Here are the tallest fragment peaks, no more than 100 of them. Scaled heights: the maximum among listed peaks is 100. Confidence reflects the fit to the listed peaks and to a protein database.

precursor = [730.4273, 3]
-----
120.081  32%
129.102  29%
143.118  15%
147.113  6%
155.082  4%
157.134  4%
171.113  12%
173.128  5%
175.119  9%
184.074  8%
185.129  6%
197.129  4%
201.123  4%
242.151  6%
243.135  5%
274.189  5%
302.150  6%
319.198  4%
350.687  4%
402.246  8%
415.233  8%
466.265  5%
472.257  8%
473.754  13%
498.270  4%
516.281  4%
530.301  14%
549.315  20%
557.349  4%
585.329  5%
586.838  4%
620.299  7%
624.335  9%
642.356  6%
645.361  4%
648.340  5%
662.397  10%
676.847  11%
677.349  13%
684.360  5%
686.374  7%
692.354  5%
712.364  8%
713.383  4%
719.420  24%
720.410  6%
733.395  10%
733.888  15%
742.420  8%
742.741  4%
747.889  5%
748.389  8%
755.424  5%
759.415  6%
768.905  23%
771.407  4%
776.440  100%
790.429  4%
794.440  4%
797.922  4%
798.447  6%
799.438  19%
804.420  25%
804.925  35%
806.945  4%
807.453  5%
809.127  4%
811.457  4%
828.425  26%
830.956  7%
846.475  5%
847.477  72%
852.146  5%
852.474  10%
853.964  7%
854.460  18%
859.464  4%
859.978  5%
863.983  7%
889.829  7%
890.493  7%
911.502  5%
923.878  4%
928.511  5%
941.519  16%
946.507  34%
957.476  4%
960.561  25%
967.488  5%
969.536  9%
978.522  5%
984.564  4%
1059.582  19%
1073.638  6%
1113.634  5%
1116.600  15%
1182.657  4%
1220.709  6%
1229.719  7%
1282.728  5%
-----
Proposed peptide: GLPGFITSPVFLLAGGLFQVR
Posterior probability: 90%
Calculated monoisotopic mass: 2188.2408 Da | Precursor error: +8.8 ppm | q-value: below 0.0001 | Protein's organism: Akkermansia muciniphila
Fragment matches:
175.119 → y1 +R
274.189 → y2 +V
402.246 → y3 +Q
549.315 → y4 +F
662.397 → y5 +L
719.420 → y6 +G
776.440 → y7 +G
847.477 → y8 +A
960.561 → y9 +L
1073.638 → y10 +L
1220.709 → y11 +F
171.113 → b2 +GL
472.257 → b5 +PGF
585.329 → b6 +I
686.374 → b7 +T
969.536 → b10 +SPV
1116.600 → b11 +F
645.361 → y5-NH3
759.415 → y7-NH3
794.440 → y15-NH3²⁺
852.474 → b9-H2O
143.118 → a2
242.151 → internal LAG
302.150 → internal PGF
415.233 → internal LPGF
516.281 → internal PGFIT
120.081 → imm F

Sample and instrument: Material from Akkermansia muciniphila ATCC BAA-835 was analysed. Proteolysis was carried out with trypsin. Instrument = Orbitrap Exploris 480; fragmentation = HCD.